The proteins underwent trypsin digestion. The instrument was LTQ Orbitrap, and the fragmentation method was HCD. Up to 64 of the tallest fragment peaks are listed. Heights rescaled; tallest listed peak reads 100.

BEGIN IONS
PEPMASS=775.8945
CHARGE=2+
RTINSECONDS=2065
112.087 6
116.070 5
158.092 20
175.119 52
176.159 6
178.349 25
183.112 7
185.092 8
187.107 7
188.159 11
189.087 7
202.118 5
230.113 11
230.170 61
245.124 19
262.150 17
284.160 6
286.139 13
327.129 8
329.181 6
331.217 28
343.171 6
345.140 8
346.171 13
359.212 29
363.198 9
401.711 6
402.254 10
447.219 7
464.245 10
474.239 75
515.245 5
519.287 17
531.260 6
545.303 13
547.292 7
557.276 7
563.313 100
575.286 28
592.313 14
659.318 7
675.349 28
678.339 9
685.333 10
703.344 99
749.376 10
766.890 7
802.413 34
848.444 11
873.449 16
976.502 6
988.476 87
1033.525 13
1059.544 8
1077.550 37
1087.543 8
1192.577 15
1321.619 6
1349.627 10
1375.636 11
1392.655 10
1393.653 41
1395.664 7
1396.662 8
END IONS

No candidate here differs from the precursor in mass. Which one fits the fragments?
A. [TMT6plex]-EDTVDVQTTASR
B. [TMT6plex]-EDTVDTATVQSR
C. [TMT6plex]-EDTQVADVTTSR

Choice C, [TMT6plex]-EDTQVADVTTSR.

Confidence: 99%
Fragment assignments:
* 112.087 = imm. R-NH3
* 158.092 = y1-NH3
* 175.119 = y1
* 189.087 = int(TS)
* 202.118 = int(TQ-CO)
* 230.113 = int(TQ)
* 230.170 = cleaved tag
* 245.124 = y2-NH3
* 262.150 = y2
* 286.139 = int(VAD)
* 327.129 = int(DTQ-H2O)
* 329.181 = int(TQV)
* 331.217 = a1
* 345.140 = int(DTQ)
* 346.171 = y3-NH3
* 359.212 = b1
* 363.198 = y3
* 447.219 = y4-NH3
* 464.245 = y4
* 474.239 = b2
* 545.303 = y5-H2O
* 547.292 = a3
* 557.276 = b3-H2O
* 563.313 = y5
* 575.286 = b3
* 675.349 = a4
* 678.339 = y6
* 685.333 = b4-H2O
* 703.344 = b4
* 749.376 = y7
* 766.890 = precursor-H2O 2+
* 802.413 = b5
* 848.444 = y8
* 873.449 = b6
* 976.502 = y9
* 988.476 = b7
* 1059.544 = y10-H2O
* 1077.550 = y10
* 1087.543 = b8
* 1192.577 = y11